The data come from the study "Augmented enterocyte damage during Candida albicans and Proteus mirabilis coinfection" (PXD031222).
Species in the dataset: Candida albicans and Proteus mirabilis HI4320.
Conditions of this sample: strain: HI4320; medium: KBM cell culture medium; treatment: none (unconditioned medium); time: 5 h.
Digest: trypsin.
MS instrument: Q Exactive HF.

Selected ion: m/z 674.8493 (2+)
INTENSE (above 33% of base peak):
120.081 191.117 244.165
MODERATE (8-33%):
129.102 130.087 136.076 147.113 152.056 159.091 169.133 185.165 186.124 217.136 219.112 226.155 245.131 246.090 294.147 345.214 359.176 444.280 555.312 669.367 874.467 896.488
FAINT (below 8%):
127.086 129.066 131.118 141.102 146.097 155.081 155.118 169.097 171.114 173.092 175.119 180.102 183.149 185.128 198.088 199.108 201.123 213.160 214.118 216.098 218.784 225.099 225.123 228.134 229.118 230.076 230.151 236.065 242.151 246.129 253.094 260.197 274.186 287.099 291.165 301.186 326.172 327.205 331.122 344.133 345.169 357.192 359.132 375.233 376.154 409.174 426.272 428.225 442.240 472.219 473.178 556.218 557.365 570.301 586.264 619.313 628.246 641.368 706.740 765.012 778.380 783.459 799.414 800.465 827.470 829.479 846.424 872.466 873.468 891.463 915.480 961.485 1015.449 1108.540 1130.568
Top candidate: FATNDGWIVTPK
Estimated confidence: 0.99
Modified residues: none; Calculated monoisotopic mass: 1347.6823 Da; Mass error: +1.3 ppm; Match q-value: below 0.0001; Source protein: Uncharacterized protein (PMI2757, B4EYS1); Position in protein: 125-136; Protein's organism: Proteus mirabilis; Precursor neutral mass: 1347.684 Da; Order taken from the database: F1-A2, T3-D5, G6-W7
Annotated peaks: 120.081 [F immonium], 129.102 [y1-18], 130.087 [y1-17], 147.113 [y1], 159.091 [W immonium], 191.117 [a2], 219.112 [b2], 226.155 [y2-18], 244.165 [y2], 287.099 [internal-NDG], 327.205 [y3-18], 331.122 [internal-TND], 345.214 [y3], 357.192 [internal-GWI], 359.132 [internal-DGW], 426.272 [y4-18], 444.280 [y4], 472.219 [internal-DGWI], 473.178 [internal-NDGW], 557.365 [y5], 800.465 [y7]
Probably mixed in: RGIDGAVLNIPEEMTHSGK (3+, m/z 675.35): 291.165 [y3], 428.225 [y4], 442.240 [b4], 570.301 [b6], 669.367 [b7], 896.488 [b9], 1015.449 [y9]